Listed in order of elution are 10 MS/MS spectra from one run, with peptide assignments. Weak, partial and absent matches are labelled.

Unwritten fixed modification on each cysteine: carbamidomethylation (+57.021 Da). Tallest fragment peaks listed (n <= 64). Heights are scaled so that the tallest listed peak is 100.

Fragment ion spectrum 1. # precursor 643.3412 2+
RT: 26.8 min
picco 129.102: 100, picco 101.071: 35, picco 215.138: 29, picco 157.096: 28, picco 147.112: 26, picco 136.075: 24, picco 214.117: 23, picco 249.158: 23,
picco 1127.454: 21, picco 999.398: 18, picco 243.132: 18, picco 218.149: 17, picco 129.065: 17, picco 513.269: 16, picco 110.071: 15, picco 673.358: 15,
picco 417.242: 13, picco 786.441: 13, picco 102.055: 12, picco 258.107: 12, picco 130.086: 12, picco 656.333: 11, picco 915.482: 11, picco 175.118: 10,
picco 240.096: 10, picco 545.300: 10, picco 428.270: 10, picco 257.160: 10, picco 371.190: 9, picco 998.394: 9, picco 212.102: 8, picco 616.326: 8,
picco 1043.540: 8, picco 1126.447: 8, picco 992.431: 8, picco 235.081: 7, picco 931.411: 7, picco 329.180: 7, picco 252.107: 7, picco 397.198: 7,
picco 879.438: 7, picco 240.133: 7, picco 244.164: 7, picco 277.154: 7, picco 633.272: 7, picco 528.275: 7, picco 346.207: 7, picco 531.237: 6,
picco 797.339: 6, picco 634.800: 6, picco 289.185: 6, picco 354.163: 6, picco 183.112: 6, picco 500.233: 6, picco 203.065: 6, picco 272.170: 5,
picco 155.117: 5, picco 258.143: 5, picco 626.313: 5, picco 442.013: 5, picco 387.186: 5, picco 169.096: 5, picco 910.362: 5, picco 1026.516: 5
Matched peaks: 101.071 imm Q; 102.055 imm E; 129.102 y1-H2O; 130.086 y1-NH3; 147.112 y1; 215.138 a2; 218.149 y2; 243.132 b2; 329.180 y3-NH3; 346.207 y3; 354.163 b3-NH3; 371.190 b3; 417.242 y4; 500.233 b4; 513.269 y9-H2O++; 528.275 y5-NH3; 545.300 y5; 656.333 y6-NH3; 673.358 y6; 786.441 y7; 915.482 y8; 1026.516 y9-NH3; 1043.540 y9
Peptide call: LEQELQQAQAK (0.99)

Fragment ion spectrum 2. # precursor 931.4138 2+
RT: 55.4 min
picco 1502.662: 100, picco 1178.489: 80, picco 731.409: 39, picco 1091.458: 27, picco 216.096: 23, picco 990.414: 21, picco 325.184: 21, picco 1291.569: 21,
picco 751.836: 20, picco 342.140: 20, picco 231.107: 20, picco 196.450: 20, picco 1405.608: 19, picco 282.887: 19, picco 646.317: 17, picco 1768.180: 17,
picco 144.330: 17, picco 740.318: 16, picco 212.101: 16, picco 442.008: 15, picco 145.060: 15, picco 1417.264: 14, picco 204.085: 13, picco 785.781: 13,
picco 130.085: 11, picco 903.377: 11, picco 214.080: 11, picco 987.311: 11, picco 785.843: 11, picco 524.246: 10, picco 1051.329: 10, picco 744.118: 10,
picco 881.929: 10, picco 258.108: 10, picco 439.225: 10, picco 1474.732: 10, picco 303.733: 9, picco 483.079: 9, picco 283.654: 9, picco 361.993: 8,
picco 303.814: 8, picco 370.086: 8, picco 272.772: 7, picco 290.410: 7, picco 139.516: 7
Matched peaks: 145.060 b2; 212.101 internal-PN; 214.080 b3-H2O; 216.096 internal-SQ; 325.184 internal-PNL; 342.140 b4-H2O; 524.246 y4; 740.318 y6; 751.836 y13++; 903.377 y7; 990.414 y8; 1091.458 y9; 1178.489 y10; 1291.569 y11; 1405.608 y12; 1502.662 y13
Peptide call: GSSQPNLSTSYSEEYGR (0.99)

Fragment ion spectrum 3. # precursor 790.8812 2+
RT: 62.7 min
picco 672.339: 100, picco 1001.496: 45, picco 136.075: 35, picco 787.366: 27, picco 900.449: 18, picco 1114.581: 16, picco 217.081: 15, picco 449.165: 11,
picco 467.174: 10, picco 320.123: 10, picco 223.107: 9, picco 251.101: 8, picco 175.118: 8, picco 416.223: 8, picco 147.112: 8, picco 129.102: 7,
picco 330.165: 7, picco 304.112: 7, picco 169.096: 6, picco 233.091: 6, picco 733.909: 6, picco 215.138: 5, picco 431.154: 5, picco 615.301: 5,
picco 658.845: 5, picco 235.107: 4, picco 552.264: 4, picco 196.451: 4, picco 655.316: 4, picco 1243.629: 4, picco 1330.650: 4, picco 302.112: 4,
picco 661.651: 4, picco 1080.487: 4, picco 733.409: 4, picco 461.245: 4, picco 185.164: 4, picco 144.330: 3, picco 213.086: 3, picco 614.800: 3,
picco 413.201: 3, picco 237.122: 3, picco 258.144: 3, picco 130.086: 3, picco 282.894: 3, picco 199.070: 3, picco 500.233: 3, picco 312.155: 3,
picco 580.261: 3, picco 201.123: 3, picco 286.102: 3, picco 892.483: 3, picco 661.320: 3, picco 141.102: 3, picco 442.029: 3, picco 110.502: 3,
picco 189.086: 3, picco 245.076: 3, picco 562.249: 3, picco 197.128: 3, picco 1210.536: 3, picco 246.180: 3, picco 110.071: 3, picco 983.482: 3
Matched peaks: 136.075 imm Y; 175.118 y1; 189.086 internal-SE-CO; 197.128 internal-IT-H2O; 199.070 internal-SE-H2O; 213.086 internal-DP; 215.138 internal-IT; 217.081 internal-SE; 223.107 a2; 233.091 b2-H2O; 251.101 b2; 286.102 internal-SSE-H2O; 304.112 internal-SSE; 312.155 internal-SEI-H2O; 320.123 b3-H2O; 330.165 internal-SEI; 449.165 b4-H2O; 461.245 y4; 467.174 b4; 552.264 a5; 562.249 b5-H2O; 580.261 b5; 655.316 y6-NH3; 672.339 y6; 787.366 y7; 900.449 y8; 983.482 y9-H2O; 1001.496 y9; 1114.581 y10; 1243.629 y11; 1330.650 y12
Peptide call: YSSEITLDPNTANR (0.99)

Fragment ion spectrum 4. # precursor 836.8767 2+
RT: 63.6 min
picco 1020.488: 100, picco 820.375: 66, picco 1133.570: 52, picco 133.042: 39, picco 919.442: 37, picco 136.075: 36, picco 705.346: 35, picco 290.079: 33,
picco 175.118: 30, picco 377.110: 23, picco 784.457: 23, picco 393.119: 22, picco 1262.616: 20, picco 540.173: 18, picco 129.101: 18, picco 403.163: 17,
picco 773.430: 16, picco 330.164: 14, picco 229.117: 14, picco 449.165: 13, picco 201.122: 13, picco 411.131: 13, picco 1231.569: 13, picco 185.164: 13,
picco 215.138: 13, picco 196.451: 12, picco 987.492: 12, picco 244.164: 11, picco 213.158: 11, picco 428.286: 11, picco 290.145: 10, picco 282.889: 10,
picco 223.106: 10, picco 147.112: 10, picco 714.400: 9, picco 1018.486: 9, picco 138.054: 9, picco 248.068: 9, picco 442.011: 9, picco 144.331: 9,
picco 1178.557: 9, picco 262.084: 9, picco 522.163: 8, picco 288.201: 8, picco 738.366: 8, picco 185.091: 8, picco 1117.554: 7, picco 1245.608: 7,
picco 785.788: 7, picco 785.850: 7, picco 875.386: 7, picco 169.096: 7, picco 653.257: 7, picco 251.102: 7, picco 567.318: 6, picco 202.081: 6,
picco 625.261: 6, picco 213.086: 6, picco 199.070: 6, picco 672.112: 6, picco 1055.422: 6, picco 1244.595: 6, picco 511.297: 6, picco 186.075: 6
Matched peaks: 133.042 imm C(cam); 136.075 imm Y; 175.118 y1; 201.122 internal-TV; 215.138 internal-LT; 223.106 a2; 248.068 internal-SC; 251.102 b2; 262.084 internal-CE-CO; 290.079 internal-CE; 290.145 y2; 377.110 internal-SCE; 393.119 b3-H2O; 403.163 internal-CEL; 411.131 b3; 522.163 b4-H2O; 540.173 b4; 625.261 a5; 653.257 b5; 705.346 y6; 820.375 y7; 919.442 y8; 1020.488 y9; 1133.570 y10; 1244.595 y11-H2O; 1245.608 y11-H2O isotope; 1262.616 y11
Peptide call: YSCELTVDTNTVDR (0.99)

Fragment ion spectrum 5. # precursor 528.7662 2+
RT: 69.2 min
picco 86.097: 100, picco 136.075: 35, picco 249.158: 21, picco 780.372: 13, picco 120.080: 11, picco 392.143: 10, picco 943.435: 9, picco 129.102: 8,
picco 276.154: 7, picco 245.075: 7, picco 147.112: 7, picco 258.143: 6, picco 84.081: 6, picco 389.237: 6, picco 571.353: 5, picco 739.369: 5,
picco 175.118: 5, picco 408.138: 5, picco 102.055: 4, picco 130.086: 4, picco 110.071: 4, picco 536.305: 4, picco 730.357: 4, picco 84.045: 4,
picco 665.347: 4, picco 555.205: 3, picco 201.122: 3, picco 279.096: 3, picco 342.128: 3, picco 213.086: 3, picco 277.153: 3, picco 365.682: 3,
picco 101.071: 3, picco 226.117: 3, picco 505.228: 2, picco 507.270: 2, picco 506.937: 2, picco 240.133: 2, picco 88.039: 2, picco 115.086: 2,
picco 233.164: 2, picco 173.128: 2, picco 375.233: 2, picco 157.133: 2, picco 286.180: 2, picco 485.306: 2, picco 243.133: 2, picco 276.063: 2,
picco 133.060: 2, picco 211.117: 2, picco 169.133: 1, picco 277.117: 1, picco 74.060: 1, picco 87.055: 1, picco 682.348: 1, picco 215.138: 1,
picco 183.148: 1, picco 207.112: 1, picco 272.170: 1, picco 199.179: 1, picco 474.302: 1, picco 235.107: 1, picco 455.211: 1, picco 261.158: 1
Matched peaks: 84.045 imm E-H2O; 84.081 imm K-NH3; 86.097 imm L/I; 88.039 imm D; 102.055 imm E; 120.080 imm F; 129.102 y1-H2O; 130.086 y1-NH3; 136.075 imm Y; 147.112 y1; 215.138 internal-IE-CO; 233.164 internal-FI-CO; 243.133 internal-IE; 245.075 internal-DE; 249.158 a2; 258.143 y2-H2O; 261.158 internal-FI; 276.154 y2; 277.117 internal-EF; 277.153 b2; 279.096 internal-YD; 389.237 y3; 392.143 internal-DEF; 408.138 internal-YDE; 505.228 internal-DEFI; 536.305 y4; 555.205 internal-YDEF; 665.347 y5; 780.372 y6; 943.435 y7
Peptide call: IYDEFIEK (0.99)

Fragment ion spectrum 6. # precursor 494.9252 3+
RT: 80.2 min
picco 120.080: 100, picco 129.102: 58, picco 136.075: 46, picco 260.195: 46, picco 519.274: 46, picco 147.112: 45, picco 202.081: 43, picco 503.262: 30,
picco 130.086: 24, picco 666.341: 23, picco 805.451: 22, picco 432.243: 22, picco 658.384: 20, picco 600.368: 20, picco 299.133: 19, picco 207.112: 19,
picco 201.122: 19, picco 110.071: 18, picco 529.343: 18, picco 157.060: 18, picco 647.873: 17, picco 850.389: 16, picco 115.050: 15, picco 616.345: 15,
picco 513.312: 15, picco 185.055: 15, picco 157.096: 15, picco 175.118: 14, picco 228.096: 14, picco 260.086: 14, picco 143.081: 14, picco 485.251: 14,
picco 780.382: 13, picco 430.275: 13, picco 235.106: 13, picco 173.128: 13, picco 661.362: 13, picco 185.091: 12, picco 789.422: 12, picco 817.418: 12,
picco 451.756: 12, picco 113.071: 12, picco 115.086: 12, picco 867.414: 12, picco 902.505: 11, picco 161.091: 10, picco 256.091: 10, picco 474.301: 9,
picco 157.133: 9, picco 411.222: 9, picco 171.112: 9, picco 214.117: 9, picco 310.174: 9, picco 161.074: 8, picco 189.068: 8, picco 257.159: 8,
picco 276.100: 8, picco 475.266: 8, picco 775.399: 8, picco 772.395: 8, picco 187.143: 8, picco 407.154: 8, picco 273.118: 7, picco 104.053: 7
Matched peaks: 104.053 imm M; 120.080 imm F; 129.102 y1-H2O; 130.086 y1-NH3; 147.112 y1; 260.086 internal-SGD; 260.195 y2; 276.100 internal-GMS; 407.154 internal-FSGD; 432.243 y4; 475.266 a5; 485.251 b5-H2O; 503.262 b5; 519.274 y5; 616.345 b6; 666.341 y6; 780.382 y7; 789.422 a8; 817.418 b8; 850.389 y8-NH3; 867.414 y8
Peptide call: KVGMSISNFSGDIK (0.99)

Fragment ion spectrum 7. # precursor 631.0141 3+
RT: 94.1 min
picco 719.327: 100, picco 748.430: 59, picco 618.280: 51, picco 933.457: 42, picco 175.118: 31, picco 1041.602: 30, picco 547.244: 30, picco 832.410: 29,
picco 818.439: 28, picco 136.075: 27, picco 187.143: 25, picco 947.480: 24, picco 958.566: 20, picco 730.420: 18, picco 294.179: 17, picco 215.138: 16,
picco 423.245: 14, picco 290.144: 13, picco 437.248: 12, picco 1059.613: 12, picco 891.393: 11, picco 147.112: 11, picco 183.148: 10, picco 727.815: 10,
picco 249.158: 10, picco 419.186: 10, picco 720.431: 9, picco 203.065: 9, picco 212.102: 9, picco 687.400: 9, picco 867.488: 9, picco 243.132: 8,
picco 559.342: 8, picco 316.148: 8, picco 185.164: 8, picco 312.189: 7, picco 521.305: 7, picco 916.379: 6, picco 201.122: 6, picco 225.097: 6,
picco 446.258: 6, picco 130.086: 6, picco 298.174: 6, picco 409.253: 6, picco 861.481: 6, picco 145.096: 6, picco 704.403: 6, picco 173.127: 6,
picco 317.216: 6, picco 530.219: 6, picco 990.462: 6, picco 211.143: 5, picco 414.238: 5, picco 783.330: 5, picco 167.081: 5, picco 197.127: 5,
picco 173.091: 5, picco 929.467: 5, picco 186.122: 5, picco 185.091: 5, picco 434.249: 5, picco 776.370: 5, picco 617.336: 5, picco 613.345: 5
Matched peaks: 145.096 internal-TA-CO; 173.091 internal-TA; 173.127 internal-LS-CO; 175.118 y1; 183.148 internal-LP-CO; 185.164 a2; 187.143 internal-TL-CO; 197.127 internal-TL-H2O; 201.122 internal-LS; 211.143 internal-LP; 215.138 internal-TL; 225.097 internal-SH; 290.144 y2; 294.179 internal-PTL-H2O; 312.189 internal-PTL; 409.253 a4; 414.238 b8-H2O++; 419.186 y3; 423.245 b8++; 437.248 b4; 521.305 b10-H2O++; 530.219 y4-NH3; 547.244 y4; 617.336 b6-H2O; 618.280 y5; 719.327 y6; 720.431 a7; 730.420 b7-H2O; 748.430 b7; 832.410 y7; 933.457 y8; 958.566 b9; 1041.602 b10-H2O; 1059.613 b10
Peptide call: VLSHPTLPITITAQEDR (0.99)
Likely co-fragmented peptide: SDLEMQIEGLK (2+), giving 147.112 y1; 203.065 b2; 316.148 b3; 317.216 y3; 446.258 y4; 559.342 y5; 687.400 y6; 818.439 y7; 947.480 y8

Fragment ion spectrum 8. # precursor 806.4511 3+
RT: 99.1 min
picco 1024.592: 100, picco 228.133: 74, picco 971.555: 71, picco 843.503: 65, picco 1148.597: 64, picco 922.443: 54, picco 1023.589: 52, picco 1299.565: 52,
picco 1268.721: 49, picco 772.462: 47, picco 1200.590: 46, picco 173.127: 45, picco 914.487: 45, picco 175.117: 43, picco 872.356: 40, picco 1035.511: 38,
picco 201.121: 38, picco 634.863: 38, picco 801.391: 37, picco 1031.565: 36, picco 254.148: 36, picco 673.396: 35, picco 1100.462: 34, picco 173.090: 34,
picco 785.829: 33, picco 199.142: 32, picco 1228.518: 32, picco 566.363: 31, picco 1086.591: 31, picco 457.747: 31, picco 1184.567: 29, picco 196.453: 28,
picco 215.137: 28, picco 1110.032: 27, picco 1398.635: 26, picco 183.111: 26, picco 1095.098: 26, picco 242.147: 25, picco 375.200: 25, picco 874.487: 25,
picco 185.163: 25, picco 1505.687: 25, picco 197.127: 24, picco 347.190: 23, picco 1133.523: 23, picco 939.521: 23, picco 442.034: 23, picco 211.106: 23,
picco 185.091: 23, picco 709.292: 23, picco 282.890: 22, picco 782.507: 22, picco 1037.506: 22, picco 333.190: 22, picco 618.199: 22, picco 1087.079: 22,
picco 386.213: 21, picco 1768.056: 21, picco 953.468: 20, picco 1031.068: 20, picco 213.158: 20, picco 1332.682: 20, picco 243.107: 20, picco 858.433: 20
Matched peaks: no assignments
Peptide call: unidentified

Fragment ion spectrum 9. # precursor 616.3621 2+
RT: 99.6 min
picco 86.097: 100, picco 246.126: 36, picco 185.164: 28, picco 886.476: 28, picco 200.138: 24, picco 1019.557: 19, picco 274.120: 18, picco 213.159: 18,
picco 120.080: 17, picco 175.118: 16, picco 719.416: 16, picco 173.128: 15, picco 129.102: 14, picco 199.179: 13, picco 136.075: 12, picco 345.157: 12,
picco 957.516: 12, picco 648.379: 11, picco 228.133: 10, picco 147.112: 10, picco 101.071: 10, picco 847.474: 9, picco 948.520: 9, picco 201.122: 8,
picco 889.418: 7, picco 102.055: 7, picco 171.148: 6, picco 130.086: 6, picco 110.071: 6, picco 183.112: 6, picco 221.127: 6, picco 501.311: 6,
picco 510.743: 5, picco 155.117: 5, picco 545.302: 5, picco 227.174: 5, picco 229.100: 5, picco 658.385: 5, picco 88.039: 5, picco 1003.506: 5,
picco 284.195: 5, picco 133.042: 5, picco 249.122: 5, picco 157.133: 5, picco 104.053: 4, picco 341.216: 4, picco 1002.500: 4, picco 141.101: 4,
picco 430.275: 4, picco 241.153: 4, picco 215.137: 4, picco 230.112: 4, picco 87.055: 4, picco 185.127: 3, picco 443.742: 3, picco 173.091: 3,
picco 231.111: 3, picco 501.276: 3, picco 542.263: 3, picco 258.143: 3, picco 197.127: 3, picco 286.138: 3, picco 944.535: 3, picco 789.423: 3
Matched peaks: 86.097 imm L/I; 101.071 imm Q; 120.080 imm F; 157.133 internal-IA-CO; 173.091 internal-AT; 175.118 y1; 185.127 internal-IA; 185.164 a2; 213.159 b2; 230.112 internal-TQ; 284.195 b3; 430.275 y4; 501.276 y10-H2O++; 501.311 y5; 648.379 y6; 719.416 y7; 847.474 y8; 948.520 y9; 1019.557 y10
Peptide call: VIATQAFAAALR (0.99)

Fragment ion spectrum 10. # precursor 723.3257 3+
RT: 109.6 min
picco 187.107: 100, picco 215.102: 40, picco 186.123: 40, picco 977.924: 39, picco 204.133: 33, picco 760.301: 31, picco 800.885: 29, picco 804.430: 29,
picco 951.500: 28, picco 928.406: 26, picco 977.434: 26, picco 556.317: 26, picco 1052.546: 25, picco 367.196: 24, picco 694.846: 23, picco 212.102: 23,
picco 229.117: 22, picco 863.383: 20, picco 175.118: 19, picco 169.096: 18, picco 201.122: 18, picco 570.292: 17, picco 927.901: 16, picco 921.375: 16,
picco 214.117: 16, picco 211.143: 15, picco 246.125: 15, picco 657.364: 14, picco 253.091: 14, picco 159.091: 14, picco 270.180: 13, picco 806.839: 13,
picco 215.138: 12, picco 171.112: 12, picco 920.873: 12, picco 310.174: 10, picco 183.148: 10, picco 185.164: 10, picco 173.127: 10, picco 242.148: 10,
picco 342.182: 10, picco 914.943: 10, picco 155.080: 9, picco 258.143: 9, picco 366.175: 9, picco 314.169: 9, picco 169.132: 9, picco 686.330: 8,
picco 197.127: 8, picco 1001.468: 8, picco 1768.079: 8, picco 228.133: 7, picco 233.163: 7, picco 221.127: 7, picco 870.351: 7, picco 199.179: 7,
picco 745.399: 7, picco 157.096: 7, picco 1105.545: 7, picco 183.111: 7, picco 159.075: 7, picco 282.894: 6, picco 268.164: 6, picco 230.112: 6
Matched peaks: 186.123 y2-H2O; 187.107 a2; 204.133 y2; 215.102 b2; 314.169 b3; 367.196 y3; 806.839 y12++; 863.383 y13++; 927.901 y14++; 928.406 y14++ isotope; 977.434 y15++
Peptide call: DVVEINNFREDCYFYGK (0.90)

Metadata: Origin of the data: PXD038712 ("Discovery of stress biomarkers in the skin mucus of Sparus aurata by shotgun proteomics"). The sample material stems from Sparus aurata. The sample: material: skin mucus; treatment: hypoxia. Digestion protease: trypsin. The measurements were made on Q Exactive.